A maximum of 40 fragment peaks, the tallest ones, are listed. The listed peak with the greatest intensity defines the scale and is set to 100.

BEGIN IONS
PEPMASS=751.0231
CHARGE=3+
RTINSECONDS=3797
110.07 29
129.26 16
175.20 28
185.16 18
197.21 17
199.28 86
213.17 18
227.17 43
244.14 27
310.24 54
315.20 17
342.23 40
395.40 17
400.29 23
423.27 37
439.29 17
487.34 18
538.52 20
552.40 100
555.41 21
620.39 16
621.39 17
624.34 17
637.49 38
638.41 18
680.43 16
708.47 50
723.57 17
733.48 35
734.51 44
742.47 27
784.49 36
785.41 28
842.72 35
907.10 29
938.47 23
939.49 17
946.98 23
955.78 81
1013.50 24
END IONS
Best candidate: LLDPEDNSLSFHVC[+57.0215]HSPQR
ID confidence: moderate
Next best: LLDPEDNSISFHVC[+57.0215]HSPQR (very low)
Peak assignments for the leading candidate: 199.28 [a2], 955.78 [y16^2+], 734.51 [b13^2+], 227.17 [b2], 342.23 [b3], 637.49 [y16^3+], 784.49 [y6], 842.72 [y14^2+], 110.07 [imm. H], 907.10 [y15^2+], 175.20 [y1], 244.14 [y4^2+], 400.29 [y3], 487.34 [y4], 439.29 [b4], 624.34 [y5]

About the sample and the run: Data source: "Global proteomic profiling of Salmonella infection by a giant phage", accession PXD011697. Conditions of this sample: organism: Salmonella enterica serovar Typhimurium; material: cells; medium: M9CA medium with glucose. Cleaved with trypsin. Analysis was carried out on Orbitrap Fusion Lumos. Fragment masses are of low resolution, good to about 0.5 m/z.